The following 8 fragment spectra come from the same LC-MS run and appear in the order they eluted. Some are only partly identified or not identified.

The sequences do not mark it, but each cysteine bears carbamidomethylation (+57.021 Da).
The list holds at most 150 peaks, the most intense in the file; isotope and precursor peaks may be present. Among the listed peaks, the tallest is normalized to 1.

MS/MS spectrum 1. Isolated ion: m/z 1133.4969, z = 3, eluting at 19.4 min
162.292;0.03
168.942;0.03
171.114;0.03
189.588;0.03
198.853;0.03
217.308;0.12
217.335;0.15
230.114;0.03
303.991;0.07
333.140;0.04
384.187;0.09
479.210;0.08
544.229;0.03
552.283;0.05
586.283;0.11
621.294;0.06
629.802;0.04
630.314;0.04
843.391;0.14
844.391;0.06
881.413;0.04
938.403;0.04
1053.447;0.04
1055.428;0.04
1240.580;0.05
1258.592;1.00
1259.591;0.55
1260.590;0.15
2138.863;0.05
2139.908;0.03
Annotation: none made
Peptide: none found
Measured neutral mass: 3397.469 Da

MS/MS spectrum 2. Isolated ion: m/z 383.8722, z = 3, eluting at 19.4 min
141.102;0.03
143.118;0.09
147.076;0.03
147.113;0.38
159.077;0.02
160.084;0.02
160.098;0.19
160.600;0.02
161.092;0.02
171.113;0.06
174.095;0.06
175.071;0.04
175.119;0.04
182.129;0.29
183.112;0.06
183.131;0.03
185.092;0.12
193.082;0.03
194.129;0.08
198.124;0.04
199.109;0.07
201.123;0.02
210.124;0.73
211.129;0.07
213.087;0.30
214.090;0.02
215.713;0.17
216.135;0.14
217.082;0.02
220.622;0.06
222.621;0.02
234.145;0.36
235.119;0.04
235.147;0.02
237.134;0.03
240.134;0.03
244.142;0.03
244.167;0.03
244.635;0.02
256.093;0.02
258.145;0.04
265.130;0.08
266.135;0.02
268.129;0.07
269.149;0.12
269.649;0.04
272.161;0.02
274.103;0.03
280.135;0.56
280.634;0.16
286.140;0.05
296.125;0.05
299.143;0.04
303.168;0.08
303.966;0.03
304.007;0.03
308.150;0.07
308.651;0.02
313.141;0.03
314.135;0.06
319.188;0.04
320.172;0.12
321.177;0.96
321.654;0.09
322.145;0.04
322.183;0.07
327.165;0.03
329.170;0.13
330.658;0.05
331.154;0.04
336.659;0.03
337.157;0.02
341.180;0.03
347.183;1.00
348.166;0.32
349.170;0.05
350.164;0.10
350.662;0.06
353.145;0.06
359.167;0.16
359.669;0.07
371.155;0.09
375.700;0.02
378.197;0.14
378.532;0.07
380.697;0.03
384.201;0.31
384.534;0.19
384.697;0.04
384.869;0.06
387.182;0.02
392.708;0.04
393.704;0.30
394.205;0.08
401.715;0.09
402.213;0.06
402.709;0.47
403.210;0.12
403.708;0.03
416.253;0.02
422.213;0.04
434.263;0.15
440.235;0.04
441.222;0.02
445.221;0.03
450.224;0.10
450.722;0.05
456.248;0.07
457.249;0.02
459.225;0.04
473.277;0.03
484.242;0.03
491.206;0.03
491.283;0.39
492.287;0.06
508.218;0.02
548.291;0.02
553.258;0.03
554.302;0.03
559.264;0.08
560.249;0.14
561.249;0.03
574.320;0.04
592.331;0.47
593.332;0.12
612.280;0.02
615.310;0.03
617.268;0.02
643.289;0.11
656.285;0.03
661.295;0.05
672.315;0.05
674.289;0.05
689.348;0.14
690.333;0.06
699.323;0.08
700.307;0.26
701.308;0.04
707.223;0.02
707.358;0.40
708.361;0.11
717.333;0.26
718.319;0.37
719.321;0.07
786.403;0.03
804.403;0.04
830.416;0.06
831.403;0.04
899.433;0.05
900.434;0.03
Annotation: none made
Peptide: none found
Measured neutral mass: 1148.595 Da

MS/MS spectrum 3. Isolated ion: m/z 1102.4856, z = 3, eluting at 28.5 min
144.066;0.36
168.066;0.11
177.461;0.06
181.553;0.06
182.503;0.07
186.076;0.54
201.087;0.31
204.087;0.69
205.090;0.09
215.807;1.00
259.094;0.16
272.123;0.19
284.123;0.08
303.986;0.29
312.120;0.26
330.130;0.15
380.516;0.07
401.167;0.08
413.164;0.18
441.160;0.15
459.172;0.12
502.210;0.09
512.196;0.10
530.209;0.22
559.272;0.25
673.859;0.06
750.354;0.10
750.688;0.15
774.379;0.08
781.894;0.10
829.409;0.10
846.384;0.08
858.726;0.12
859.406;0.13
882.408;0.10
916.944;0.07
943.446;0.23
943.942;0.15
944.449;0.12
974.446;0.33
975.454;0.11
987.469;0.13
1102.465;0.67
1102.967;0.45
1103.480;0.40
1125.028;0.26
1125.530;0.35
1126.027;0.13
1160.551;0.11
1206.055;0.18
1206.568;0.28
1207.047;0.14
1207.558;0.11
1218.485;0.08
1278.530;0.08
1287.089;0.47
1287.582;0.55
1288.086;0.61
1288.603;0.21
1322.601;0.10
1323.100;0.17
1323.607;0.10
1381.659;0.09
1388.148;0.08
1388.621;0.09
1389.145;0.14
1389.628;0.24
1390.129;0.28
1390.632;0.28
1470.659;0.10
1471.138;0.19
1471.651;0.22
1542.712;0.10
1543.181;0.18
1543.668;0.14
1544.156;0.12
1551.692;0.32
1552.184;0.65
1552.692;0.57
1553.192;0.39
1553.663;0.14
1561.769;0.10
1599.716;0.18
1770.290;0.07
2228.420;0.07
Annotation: none made
Peptide: unassigned
Measured neutral mass: 3304.435 Da

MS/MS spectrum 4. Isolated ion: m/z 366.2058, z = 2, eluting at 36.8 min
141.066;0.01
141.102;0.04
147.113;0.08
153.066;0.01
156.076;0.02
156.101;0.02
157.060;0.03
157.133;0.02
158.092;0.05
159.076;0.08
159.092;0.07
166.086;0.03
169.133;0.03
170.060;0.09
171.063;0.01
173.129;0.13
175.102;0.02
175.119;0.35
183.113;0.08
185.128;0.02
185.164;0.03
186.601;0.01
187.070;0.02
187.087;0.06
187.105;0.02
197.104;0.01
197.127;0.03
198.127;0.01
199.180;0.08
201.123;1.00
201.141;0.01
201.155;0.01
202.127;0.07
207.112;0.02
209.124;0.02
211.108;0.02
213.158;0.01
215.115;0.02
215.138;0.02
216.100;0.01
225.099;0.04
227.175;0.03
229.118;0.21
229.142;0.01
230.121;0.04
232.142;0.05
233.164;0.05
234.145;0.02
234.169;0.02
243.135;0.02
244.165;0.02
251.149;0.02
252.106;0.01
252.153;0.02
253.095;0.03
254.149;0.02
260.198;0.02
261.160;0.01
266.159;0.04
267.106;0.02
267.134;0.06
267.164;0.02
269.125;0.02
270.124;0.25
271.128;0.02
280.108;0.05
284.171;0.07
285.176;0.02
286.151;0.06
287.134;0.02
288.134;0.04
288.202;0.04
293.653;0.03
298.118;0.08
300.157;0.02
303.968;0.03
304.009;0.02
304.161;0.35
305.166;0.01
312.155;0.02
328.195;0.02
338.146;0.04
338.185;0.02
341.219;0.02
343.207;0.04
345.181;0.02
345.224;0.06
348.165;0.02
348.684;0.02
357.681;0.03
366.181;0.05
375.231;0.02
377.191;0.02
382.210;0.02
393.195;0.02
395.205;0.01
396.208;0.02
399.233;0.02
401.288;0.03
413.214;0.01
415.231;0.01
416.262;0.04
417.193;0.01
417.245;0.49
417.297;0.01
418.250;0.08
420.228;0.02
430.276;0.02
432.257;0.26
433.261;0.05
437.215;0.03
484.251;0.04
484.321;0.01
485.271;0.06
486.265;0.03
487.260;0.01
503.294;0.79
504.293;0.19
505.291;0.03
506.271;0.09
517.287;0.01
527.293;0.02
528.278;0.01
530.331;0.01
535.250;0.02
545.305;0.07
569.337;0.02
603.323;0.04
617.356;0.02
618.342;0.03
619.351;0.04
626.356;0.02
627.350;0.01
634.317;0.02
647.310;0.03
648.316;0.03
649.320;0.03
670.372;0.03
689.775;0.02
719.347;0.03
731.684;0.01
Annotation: 175.119 (y1) | 232.142 (y2) | 345.224 (y3) | 432.257 (y4) | 503.294 (y5) | 229.118 (b2) | 300.157 (b3) | 158.092 (y1-NH3) | 215.115 (y2-NH3) | 328.195 (y3-NH3) | 415.231 (y4-NH3) | 486.265 (y5-NH3) | 211.108 (b2-H2O) | 201.123 (a2) | 141.066 (internal AS-H2O) | 157.133 (internal LA-CO) | 159.076 (internal AS) | 185.128 (internal LA) | 202.127 (a2 M+1) | 230.121 (b2 M+1) | 433.261 (y4 M+1) | 504.293 (y5 M+1)
Peptide: DLASLGR, probability 0.65; or other, probability 0.35
Measured neutral mass: 730.397 Da

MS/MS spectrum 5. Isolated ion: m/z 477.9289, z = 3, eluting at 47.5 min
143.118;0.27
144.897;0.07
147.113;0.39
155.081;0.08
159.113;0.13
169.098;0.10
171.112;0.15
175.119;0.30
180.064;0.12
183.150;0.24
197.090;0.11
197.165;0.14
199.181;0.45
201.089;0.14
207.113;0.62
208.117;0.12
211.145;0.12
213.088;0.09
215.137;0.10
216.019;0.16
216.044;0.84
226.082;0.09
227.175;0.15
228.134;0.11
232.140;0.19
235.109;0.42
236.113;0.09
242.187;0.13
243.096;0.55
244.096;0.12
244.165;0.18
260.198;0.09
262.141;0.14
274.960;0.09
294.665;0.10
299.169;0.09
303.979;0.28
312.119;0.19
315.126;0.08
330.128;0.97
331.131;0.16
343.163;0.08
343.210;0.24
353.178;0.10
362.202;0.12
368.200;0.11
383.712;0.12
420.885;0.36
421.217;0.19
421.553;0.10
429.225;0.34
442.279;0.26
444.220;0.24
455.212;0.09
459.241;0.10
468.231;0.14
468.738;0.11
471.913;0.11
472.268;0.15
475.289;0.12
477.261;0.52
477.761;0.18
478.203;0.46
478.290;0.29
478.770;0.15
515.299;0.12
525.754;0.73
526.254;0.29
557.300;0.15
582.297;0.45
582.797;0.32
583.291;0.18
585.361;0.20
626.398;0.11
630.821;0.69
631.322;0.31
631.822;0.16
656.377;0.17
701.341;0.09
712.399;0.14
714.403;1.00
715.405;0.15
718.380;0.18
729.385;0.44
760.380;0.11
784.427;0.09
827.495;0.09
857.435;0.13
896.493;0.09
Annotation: 147.113 (y1) | 362.202 (y3) | 475.289 (y4) | 718.380 (y6) | 242.187 (b2) | 585.361 (b5) | 714.403 (b6) | 701.341 (y6-NH3) | 715.405 (b6 M+1)
Peptide: KLTELENELNTK, probability 0.85; or other, probability 0.15
Species: Bos taurus
Measured neutral mass: 1430.765 Da

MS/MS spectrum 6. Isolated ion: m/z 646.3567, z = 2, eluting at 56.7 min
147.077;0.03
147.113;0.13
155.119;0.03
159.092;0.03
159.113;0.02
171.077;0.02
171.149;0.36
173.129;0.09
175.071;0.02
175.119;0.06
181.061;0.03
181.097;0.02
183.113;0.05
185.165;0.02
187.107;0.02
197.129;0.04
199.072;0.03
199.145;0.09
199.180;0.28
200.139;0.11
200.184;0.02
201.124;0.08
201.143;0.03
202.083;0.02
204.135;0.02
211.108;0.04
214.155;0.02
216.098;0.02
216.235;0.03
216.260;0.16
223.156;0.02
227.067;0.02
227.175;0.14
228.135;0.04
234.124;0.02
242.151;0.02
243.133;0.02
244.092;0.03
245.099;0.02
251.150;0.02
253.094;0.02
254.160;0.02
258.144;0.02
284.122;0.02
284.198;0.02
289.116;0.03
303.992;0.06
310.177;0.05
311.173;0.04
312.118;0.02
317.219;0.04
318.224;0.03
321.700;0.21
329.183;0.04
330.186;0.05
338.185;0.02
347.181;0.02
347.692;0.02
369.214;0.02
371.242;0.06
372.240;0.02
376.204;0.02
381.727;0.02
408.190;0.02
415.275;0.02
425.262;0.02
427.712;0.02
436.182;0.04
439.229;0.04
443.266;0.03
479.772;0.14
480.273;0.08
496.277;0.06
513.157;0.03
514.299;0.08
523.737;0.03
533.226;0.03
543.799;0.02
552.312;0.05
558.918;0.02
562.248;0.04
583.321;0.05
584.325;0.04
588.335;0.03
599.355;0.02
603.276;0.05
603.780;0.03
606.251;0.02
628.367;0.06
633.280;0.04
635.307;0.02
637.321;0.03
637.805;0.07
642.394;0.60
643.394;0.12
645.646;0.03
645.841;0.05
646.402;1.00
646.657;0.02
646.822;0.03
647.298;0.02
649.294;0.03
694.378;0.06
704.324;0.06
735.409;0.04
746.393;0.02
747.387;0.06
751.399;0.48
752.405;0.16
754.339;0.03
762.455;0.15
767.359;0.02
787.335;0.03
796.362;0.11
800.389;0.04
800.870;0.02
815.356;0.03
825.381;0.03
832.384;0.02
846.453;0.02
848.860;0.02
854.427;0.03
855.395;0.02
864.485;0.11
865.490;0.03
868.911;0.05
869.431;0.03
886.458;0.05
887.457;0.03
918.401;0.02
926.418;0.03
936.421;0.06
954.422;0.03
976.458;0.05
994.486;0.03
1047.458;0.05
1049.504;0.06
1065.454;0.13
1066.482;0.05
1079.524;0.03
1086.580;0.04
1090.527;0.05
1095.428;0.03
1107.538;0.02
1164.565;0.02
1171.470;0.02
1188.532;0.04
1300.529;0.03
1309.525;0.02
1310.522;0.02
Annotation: none made
Peptide: no peptide assigned
Measured neutral mass: 1290.699 Da

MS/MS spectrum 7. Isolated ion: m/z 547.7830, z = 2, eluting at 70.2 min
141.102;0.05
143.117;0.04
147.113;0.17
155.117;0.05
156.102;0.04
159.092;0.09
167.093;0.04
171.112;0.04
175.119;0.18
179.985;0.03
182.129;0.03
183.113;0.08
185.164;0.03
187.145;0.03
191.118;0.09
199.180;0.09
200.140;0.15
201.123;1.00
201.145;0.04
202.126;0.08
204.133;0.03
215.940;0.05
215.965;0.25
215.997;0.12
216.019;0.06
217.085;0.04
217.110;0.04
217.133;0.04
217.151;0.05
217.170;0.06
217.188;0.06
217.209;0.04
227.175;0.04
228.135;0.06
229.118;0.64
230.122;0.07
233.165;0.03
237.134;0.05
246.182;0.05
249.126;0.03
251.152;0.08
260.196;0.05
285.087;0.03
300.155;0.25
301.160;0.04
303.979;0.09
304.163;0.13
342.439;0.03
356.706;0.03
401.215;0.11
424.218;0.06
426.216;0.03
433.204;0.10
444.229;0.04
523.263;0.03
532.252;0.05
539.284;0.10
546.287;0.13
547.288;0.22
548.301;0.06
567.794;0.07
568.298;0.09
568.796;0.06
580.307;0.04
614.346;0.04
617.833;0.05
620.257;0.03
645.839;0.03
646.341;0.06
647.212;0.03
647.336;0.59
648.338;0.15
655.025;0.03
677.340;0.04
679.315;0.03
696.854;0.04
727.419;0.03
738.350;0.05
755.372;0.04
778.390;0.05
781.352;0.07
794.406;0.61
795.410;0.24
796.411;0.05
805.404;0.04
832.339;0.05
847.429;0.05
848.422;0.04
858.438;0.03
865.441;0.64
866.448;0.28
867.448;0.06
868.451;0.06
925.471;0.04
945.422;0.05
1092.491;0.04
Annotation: none made
Peptide: no confident match
Measured neutral mass: 1093.551 Da
Seems to contain ions of: DLAFTLEER (2+), giving 175.119 (y1) | 229.118 (b2) | 300.155 (b3) | 304.163 (y2) | 433.204 (y3) | 546.287 (y4) | 647.336 (y5) | 794.406 (y6) | 865.441 (y7)

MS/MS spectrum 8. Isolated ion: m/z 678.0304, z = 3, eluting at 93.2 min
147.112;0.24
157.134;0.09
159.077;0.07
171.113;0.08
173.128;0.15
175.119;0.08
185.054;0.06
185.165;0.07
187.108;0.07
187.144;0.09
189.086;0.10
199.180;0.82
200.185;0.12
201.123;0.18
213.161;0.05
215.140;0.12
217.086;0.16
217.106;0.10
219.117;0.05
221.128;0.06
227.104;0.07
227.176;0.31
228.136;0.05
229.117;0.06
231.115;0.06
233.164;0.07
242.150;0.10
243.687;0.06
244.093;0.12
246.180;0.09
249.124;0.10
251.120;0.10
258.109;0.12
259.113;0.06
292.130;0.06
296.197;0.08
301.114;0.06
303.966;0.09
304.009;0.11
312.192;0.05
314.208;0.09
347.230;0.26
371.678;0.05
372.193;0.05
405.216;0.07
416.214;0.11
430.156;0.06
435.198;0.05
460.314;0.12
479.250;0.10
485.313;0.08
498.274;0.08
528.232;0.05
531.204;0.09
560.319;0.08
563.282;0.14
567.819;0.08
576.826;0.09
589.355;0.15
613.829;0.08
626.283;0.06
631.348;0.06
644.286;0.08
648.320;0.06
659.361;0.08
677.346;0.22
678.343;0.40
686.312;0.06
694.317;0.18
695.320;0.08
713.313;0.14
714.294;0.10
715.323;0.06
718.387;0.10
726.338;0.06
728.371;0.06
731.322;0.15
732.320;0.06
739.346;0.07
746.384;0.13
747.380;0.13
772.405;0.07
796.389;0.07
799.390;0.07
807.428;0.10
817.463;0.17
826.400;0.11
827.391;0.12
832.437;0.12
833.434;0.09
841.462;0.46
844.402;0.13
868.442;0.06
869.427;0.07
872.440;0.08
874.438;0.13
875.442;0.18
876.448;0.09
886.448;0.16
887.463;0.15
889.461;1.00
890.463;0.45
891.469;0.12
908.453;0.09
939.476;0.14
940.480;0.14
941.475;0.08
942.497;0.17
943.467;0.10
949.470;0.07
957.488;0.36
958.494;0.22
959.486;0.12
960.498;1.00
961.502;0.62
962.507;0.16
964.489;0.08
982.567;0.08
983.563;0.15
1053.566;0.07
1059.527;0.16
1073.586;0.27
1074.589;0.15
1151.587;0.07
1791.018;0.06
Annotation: none made
Peptide: unknown
Measured neutral mass: 2031.069 Da

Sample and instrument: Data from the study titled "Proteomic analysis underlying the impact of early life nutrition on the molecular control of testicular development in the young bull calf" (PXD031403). The origin of the sample is Bos taurus. Protease: trypsin. Mass spectrometer: Q Exactive. Fragmentation method: HCD.